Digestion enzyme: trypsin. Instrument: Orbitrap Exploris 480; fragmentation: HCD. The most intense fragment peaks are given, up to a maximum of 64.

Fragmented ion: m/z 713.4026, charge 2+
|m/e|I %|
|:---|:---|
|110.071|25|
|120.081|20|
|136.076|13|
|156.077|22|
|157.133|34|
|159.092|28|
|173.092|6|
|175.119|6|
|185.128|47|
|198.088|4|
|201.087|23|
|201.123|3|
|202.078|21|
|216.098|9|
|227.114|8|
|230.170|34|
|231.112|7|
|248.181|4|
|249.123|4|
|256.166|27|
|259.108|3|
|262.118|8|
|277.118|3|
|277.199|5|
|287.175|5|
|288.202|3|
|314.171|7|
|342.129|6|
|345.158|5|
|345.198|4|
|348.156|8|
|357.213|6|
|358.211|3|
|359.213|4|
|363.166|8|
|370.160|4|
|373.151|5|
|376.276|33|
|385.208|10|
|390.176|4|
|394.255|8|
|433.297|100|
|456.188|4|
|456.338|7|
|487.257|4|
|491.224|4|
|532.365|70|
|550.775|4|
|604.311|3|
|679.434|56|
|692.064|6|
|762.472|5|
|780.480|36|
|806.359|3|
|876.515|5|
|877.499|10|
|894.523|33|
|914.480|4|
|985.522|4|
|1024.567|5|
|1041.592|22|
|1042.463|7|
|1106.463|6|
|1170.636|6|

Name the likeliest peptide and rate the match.
1. ALAEFNTFVGK[TMT6plex] (confident, 99%)

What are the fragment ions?
- imm(F), 120.081
- a2, 157.133
- AE-CO internal, 173.092
- b2, 185.128
- NT-H2O internal, 198.088
- AE internal, 201.087
- NT internal, 216.098
- whole tag, 230.170
- TF-H2O internal, 231.112
- TF internal, 249.123
- b3, 256.166
- EF-H2O internal, 259.108
- FN internal, 262.118
- EF internal, 277.118
- LAE internal, 314.171
- FNT-H2O internal, 345.158
- AEF internal, 348.156
- a4, 357.213
- FNT internal, 363.166
- y1, 376.276
- b4, 385.208
- y2, 433.297
- y3, 532.365
- y4, 679.434
- y5-H2O, 762.472
- y5, 780.480
- y6-H2O, 876.515
- y6-NH3, 877.499
- y6, 894.523
- y7-NH3, 1024.567
- y7, 1041.592
- y8, 1170.636

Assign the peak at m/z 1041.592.
Peak at m/z 1041.592, assigned y7: the last 7 residues (FNTFVGK), charge 1+.